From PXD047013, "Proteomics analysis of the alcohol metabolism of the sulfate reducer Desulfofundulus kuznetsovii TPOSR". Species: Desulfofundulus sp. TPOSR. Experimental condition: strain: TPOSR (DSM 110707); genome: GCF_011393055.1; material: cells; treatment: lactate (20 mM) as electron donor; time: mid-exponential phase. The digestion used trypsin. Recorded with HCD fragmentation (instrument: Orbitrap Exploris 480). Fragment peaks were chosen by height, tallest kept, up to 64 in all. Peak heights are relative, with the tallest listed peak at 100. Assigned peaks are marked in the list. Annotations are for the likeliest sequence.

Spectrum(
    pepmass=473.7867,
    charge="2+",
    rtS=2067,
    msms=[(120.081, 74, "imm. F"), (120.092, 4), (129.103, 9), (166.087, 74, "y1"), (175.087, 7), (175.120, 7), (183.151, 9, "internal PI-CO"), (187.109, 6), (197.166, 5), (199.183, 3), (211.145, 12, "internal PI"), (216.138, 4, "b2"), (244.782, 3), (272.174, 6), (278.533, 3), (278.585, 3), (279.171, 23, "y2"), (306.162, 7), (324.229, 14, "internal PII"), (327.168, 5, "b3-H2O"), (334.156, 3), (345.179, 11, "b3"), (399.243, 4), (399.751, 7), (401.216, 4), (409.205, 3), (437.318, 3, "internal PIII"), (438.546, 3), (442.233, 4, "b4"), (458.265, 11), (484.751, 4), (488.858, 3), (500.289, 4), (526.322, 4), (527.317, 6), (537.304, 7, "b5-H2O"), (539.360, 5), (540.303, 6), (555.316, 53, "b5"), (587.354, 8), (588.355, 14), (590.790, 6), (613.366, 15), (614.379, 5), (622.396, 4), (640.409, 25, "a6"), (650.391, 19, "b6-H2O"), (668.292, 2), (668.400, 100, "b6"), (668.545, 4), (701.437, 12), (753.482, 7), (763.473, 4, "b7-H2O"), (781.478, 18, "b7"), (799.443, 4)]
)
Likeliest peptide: KSEPIIIF
Assignment confidence: confident
Also possible: none found
Modifications: none; Formula: C46H75N9O12; Calculated mass: 945.5535 Da; Error: +5.6 ppm; Intensity explained: 69%; Bonds covered: 6 of 7; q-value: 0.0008; From protein: Fructose-1,6-bisphosphate aldolase/phosphatase (fbp, A0A1M6EZI1); Position in protein: 120-127; Neutral mass: 945.559 Da; Termini: one end was not made by the enzyme